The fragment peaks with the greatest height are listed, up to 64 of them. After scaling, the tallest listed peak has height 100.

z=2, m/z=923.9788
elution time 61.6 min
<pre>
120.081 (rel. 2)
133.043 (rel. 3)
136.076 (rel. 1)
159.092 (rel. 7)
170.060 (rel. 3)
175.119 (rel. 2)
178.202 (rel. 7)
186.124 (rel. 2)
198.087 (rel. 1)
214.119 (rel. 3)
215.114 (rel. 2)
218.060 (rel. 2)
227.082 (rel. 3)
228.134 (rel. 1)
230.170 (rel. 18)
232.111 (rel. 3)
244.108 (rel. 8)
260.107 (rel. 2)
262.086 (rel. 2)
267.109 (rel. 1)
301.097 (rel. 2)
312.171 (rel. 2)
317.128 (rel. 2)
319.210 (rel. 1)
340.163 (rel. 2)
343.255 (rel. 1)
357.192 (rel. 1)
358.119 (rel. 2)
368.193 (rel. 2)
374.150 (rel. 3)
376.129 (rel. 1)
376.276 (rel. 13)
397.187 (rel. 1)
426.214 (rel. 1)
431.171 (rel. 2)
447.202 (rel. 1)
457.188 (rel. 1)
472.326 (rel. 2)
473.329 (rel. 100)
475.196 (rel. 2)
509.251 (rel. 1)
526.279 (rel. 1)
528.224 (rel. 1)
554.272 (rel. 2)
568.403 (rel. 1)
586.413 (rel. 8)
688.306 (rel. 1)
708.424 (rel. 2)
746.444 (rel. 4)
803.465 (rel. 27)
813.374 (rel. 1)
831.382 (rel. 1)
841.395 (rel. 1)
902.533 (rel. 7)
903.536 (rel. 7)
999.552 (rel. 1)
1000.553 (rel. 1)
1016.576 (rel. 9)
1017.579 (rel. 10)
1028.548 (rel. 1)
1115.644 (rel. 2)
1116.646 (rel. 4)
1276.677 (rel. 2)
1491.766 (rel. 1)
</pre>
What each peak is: 376.276: y1 +K[TMT6plex], 473.329: y2 +P, 586.413: y3 +I, 746.444: y4 +C[Carbamidomethyl], 803.465: y5 +G, 902.533: y6 +V, 1016.576: y7 +N, 1115.644: y8 +V, 244.108: b2 +WG, 357.192: b3 +L, 831.382: b8, 568.403: y3-H2O, 999.552: y7-NH3, 554.272: b6-H2O, 813.374: b8-H2O, 186.124: int VN-CO, 214.119: int VN, 218.060: int GC[Carbamidomethyl], 228.134: int GLG, 232.111: int C[Carbamidomethyl]V-CO, 260.107: int C[Carbamidomethyl]V, 262.086: int TC[Carbamidomethyl], 317.128: int VGC[Carbamidomethyl], 374.150: int C[Carbamidomethyl]VN, 376.129: int GGTC[Carbamidomethyl], 431.171: int NVGC[Carbamidomethyl], 475.196: int TC[Carbamidomethyl]VN, 133.043: C(cam) immonium, 159.092: W immonium, 230.170: whole tag, 903.536: y6 isotope, 1000.553: y7-NH3 isotope, 1017.579: y7 isotope
Likeliest peptide: WGLGGTC[Carbamidomethyl]VNVGC[Carbamidomethyl]IPK[TMT6plex] (confidence 99%)
PTMs: carbamidomethylation on C7, carbamidomethylation on C12 and a TMT 6/10/11-plex tag on K15; Chemical formula: C78[13C]4H132N21[15N]O22S2; Calculated monoisotopic mass: 1845.9433 Da; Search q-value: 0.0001

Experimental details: The sample was taken from Mus musculus. Recorded for this sample: run type: fraction series; material: liver; genotype: Hlcs floxed; time: 24 h fasted; tmt mix: eGFP-injected control and iCre-injected Hlcs liver knockout; fraction: 6. Digest: trypsin. The fragmentation method was HCD, and the measurements were made on Orbitrap Fusion Lumos.